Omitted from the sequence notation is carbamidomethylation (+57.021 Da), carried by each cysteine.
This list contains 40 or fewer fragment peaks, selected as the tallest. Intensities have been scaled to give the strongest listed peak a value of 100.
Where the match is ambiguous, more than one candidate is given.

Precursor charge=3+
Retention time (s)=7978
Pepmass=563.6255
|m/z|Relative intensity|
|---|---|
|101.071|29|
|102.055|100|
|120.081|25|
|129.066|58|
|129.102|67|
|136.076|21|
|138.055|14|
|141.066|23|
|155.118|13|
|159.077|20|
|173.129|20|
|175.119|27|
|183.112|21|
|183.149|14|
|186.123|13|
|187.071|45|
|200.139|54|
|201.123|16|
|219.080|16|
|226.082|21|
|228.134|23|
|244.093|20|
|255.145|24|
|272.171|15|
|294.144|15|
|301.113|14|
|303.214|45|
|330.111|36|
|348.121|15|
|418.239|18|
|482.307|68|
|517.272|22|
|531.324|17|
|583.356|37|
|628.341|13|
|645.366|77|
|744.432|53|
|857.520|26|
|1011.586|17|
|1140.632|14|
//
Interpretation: AGENIEAM[Oxidation]IVNIDRK
Reliability: very high, 99%
Modifications: oxidation on M8; Formula: C70H121N21O25S; Monoisotopic mass: 1687.8563 Da; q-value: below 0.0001; Source protein: 30S ribosomal protein S1 (rpsA, A0ABR4RBB5); Organism: Bordetella bronchiseptica; Precursor neutral mass: 1687.855 Da
Peak labels:
a2 101.071
imm. E 102.055
b2 129.066
y1-H2O 129.102
GEN internal 301.113
y2 303.214
EAM[Oxidation]-H2O internal 330.111
EAM[Oxidation] internal 348.121
y3 418.239
y4 531.324
y5-NH3 628.341
y5 645.366
y6 744.432
y7 857.520
y9-CH4SO 1011.586
y10-CH4SO 1140.632

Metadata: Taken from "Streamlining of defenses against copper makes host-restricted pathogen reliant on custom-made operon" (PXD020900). The sample is from Bordetella bronchiseptica. Experimental condition: material: cells; medium: Stainer-Scholte medium. The sample was digested using trypsin. The spectra were recorded on Q Exactive.